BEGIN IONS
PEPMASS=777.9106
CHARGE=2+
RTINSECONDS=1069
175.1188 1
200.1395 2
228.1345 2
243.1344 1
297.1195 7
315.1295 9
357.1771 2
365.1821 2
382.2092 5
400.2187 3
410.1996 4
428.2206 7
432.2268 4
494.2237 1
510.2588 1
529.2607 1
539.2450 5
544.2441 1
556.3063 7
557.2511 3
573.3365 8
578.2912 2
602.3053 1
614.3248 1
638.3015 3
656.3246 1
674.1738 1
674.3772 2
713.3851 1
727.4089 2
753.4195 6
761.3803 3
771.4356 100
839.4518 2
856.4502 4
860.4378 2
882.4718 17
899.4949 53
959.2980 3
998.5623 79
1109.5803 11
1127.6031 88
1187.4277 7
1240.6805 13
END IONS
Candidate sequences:
1. EANIEVQPTPSTIR, probability 0.99
Mods: none
Monoisotopic mass: 1553.8049 Da
Source protein: ATP-grasp domain-containing protein (PPAR00522_LOCUS8737, A0A7S0V287)
Protein positions: 165-178
Neutral mass: 1553.807 Da
Residues the ladder does not order: A2-N3, P10-I13
Fragment annotation: y1 at 175.12, y5 at 573.34, y6 at 674.38, y7 at 771.44, y8 at 899.49, y9 at 998.56, y10 at 1127.60, y11 at 1240.68, y13^2+ at 713.39, b3 at 315.13, b5 at 557.25, b6 at 656.32, y5-NH3 at 556.31, y7-H2O at 753.42, y8-NH3 at 882.47, b3-H2O at 297.12, b4-H2O at 410.20, b5-H2O at 539.25, a5 at 529.26, internal-NI-CO at 200.14, internal-NI at 228.13, internal-IE at 243.13, internal-NIE at 357.18

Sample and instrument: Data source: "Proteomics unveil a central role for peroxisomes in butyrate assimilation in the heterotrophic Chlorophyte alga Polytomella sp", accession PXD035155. Derived from Polytomella sp. SAG 198.80. Recorded for this sample: strain: SAG 198.80; material: cells; medium: HBP medium with butyrate (1 gC/L); time: exponential growth phase. The protein sample was treated with trypsin for digestion. Source instrument: Q Exactive HF.